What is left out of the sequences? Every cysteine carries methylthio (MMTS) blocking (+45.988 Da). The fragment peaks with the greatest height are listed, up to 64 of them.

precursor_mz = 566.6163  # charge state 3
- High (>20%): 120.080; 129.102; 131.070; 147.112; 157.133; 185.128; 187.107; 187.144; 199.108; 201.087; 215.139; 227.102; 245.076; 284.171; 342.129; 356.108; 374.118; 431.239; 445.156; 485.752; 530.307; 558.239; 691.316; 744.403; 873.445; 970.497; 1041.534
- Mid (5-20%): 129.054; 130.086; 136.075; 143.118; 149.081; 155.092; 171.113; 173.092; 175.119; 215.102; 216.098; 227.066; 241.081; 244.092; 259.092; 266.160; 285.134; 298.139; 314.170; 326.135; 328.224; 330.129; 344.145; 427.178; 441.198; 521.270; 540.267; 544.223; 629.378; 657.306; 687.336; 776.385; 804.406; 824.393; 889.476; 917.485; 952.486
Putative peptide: LAEEDVAPEDVVFHK (secure)
Calculated mass: 1696.8308 Da
Mass error: -2.2 ppm
Explained intensity: 77%
Residues the ladder does not order: L1-A2, E4-D5
Matched peaks: 970.497: y8; 157.133: a2; 485.752: y8++; 185.128: b2; 1041.534: y9; 431.239: y3; 356.108: int. EED-H2O; 284.171: y2; 744.403: y6; 201.087: int. AE; 147.112: y1; 374.118: int. EED; 873.445: y7; 342.129: int. PED; 129.102: y1-H2O; 199.108: int. PE-CO; 530.307: y4; 445.156: int. AEED; 558.239: b5; 227.102: int. PE; 245.076: int. ED; 120.080: immonium F; 187.107: int. DV-CO; 215.102: int. DV; 173.092: int. AE-CO; 285.134: int. FH; 130.086: y1-NH3; 241.081: int. EE-H2O; 441.198: int. PEDV; 314.170: b3; 344.145: int. EDV; 629.378: y5; 266.160: y2-H2O; 171.113: int. VA; 521.270: y9++; 330.129: int. AEE; 259.092: int. EE; 298.139: int. APE; 657.306: b6; 540.267: int. PEDVV; 326.135: int. EDV-H2O; 687.336: int. PEDVVF; 227.066: int. ED-H2O; 143.118: int. VA-CO; 952.486: y8-H2O

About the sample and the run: The sample was taken from Marchantia polymorpha. Proteolysis: trypsin. Instrument: Orbitrap Exploris 480; fragmentation: HCD.